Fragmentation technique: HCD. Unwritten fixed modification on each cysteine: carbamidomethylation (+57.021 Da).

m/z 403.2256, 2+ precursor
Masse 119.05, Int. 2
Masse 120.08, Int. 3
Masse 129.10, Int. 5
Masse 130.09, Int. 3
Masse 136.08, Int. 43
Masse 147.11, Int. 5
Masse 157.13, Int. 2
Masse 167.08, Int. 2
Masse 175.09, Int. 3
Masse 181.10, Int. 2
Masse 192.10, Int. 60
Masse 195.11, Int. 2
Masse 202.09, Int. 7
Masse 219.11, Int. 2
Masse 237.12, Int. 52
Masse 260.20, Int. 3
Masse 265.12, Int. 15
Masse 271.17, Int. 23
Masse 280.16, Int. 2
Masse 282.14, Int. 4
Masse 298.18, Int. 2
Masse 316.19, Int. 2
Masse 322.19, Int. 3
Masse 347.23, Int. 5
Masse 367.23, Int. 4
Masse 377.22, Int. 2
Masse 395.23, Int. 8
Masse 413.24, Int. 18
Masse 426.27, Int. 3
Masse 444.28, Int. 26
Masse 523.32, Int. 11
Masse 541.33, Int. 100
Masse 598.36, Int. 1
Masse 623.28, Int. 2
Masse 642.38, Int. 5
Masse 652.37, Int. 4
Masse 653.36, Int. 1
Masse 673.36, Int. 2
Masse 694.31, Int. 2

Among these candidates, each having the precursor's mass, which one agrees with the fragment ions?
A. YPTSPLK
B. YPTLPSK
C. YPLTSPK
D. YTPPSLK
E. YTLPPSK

D, sequence YTPPSLK.

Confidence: 0.99
Matched peaks: y1 +K (147.11) | y2 +L (260.20) | y3 +S (347.23) | y4 +P (444.28) | y5 +P (541.33) | y5 2+ (271.17) | y6 +T (642.38) | b2 +YT (265.12) | y1-H2O (129.10) | y1-NH3 (130.09) | y4-H2O (426.27) | y5-H2O (523.32) | a2 (237.12) | PP internal (195.11) | PSL-H2O internal (280.16) | PPS internal (282.14) | PSL internal (298.18) | PPSL internal (395.23) | immonium Y (136.08)